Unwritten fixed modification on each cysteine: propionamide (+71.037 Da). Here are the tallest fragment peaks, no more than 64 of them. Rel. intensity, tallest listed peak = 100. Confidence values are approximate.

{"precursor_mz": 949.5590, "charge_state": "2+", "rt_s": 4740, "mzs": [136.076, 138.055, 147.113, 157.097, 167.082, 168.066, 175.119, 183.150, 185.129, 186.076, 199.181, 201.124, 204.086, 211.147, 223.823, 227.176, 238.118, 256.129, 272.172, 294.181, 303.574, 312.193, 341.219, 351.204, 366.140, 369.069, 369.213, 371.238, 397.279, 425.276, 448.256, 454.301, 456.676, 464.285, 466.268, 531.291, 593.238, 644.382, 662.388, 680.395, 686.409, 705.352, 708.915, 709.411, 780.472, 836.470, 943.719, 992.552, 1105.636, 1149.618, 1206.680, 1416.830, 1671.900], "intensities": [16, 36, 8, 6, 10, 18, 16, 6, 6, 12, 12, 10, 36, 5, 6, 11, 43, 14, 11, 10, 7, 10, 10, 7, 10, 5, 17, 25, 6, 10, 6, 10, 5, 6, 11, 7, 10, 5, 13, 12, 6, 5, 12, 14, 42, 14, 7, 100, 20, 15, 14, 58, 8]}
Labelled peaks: y1 at 175.119; y3 at 371.238; y8 at 780.472; y9^2 at 448.256; y10 at 992.552; y11 at 1105.636; y12 at 1206.680; y14 at 1416.830; y14^2 at 708.915; y17^2 at 836.470; b2 at 227.176; b5-18 at 464.285; a2 at 199.181; internal AI at 185.129; internal PSA-18 at 238.118; internal PSA at 256.129; internal PLT-18 at 294.181; internal PLT at 312.193; internal LPSA at 369.213; internal PLTL at 425.276; internal PSAPL at 466.268; y14^2 13C at 709.411
Best candidate: LLPSAPLTLPDGPAAIPVR (almost certain)
Chemical formula: C88H148N22O24 | Precursor mass error: -0.1 ppm | Intensity explained: 59% | Backbone bonds with an ion: 9 of 18 | Source protein: Protein transport protein sec16 (SEC16A, F1N6K7) | Species: Bos taurus

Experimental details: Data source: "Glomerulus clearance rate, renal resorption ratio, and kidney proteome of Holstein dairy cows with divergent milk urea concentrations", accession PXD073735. The biological source of the sample is Bos taurus. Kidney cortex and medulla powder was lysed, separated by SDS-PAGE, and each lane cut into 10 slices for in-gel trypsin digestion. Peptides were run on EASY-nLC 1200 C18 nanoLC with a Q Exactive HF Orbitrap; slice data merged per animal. Cleaved with trypsin. Mass spectrometer used: Q Exactive HF.